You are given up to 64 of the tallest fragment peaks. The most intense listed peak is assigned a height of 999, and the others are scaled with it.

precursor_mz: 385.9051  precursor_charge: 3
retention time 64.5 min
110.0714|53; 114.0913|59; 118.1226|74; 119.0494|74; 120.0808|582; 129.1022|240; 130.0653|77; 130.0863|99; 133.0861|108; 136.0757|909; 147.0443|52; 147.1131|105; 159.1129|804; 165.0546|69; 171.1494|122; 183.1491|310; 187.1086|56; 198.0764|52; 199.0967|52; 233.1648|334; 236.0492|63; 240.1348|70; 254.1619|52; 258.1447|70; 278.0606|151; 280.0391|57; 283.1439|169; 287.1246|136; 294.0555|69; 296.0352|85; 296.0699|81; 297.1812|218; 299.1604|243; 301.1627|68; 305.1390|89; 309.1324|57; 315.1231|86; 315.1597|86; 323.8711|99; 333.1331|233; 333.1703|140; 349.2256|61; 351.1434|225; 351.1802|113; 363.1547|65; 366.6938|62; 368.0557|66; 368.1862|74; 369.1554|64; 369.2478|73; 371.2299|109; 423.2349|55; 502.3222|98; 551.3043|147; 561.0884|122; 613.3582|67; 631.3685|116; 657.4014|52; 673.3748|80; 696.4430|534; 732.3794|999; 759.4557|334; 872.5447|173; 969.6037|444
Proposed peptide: SVPLKELIEK
Probability: 99%
PTMs: none
Calculated mass: 1154.6911 Da
Precursor error: +2.1 ppm
Matched intensity: 26%
Backbone bonds with an ion: 6 of 9
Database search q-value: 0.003
Protein's organism: Homo sapiens
Matched peaks:
y1-H2O: 129.1022
y1-NH3: 130.0863
y1: 147.1131
a2: 159.1129
b2: 187.1086
y2-H2O: 258.1447
y8³⁺: 323.8711
y3-H2O: 371.2299
y4: 502.3222
y5-H2O: 613.3582
y5: 631.3685
y6: 759.4557
y7: 872.5447
y8: 969.6037

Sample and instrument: Species sampled: Homo sapiens. Conditions of this sample: material: primary tumor tissue (colon); clinical group: colorectal adenocarcinoma; extract: HLA class I peptides (W6/32 immunoprecipitation). The peptides under study were measured in the absence of a protease digestion step. Measurements were performed with Orbitrap Ascend as the instrument.